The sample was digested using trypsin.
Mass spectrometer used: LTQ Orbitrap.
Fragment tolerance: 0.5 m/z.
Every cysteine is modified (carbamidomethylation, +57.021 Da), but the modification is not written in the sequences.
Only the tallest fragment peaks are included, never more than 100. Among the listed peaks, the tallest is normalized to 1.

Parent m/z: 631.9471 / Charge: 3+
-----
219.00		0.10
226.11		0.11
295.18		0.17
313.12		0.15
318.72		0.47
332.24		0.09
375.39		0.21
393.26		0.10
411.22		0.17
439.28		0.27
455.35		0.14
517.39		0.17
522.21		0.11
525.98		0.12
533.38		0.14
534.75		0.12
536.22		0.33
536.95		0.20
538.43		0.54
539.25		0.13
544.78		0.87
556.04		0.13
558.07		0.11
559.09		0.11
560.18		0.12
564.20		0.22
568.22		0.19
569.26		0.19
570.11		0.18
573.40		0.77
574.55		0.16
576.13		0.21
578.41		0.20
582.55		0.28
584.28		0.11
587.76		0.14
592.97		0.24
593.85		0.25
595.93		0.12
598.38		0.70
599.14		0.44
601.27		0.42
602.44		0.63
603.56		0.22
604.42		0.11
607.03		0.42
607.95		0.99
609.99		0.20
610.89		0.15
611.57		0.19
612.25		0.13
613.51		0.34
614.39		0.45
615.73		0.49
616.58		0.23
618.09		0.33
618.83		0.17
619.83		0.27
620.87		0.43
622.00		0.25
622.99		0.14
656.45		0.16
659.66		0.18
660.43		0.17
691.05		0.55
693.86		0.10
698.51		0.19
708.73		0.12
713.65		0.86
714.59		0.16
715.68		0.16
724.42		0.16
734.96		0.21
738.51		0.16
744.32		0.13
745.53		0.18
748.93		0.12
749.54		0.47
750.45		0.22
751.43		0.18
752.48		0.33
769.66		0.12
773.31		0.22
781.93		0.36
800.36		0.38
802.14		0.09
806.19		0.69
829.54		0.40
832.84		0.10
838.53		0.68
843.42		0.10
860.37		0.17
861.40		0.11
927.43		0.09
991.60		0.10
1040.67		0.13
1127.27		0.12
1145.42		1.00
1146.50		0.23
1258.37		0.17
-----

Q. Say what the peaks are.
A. 219.00 (b2), 226.11 (y2-H2O), 313.12 (y3-H3PO4), 318.72 (y5²⁺), 332.24 (b3), 411.22 (y3), 544.78 (y9²⁺), 573.40 (b10²⁺), 576.13 (b5), 602.44 (y10²⁺), 620.87 (b11-H2O²⁺), 659.66 (y11²⁺), 691.05 (b6), 724.42 (y12²⁺), 749.54 (y6), 750.45 (y6 iso1), 781.93 (y13²⁺), 806.19 (b7), 838.53 (y14²⁺), 1145.42 (b10), 1146.50 (b10 iso1), 1258.37 (b11)

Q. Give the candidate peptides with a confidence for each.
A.
#1 AFLDEDDPNQLPQS(ph)PK, firm, 99%

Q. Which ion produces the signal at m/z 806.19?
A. m/z 806.19 is identified as b7, representing the first 7 residues (AFLDEDD), charge 1+.